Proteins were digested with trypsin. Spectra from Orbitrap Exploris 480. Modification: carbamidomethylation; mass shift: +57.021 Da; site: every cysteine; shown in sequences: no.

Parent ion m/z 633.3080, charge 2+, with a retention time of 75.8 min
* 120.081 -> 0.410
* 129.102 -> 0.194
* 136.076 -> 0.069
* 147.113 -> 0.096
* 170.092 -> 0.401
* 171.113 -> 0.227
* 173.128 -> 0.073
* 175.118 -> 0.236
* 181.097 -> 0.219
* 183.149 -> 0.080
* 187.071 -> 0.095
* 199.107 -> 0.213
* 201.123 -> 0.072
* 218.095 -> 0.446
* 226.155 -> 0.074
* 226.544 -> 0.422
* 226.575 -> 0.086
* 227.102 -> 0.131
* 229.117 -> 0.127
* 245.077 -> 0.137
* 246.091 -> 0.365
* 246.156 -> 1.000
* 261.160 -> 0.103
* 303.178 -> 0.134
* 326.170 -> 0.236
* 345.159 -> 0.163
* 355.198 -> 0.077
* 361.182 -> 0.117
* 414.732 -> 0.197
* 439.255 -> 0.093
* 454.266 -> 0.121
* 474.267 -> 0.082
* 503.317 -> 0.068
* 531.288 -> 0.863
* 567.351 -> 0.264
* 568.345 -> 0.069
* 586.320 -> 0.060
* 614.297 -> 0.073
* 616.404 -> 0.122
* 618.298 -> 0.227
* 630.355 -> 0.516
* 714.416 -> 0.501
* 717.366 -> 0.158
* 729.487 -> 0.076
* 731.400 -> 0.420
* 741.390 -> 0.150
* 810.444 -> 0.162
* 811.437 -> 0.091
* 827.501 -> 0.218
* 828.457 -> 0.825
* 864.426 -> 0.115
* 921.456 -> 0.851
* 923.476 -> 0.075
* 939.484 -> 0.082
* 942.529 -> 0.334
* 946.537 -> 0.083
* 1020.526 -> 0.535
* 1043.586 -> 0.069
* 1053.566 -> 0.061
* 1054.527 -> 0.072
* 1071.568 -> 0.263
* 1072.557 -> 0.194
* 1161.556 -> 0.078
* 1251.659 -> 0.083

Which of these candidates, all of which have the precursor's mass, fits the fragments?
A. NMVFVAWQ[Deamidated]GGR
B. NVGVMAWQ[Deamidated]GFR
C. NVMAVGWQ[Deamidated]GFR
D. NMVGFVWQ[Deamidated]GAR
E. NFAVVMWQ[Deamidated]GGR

Option D: NMVGFVWQ[Deamidated]GAR. A count of matched b and y ions gives 5 for A, 1 for B, 3 for C, 9 for D and 2 for E.

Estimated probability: 98%
Explained peaks:
175.12: y(1)
246.16: y(2)
303.18: y(3)
618.30: y(5)
717.37: y(6)
921.46: y(8)
1020.53: y(9)
246.09: b(2)
345.16: b(3)
218.10: a(2)
120.08: F immonium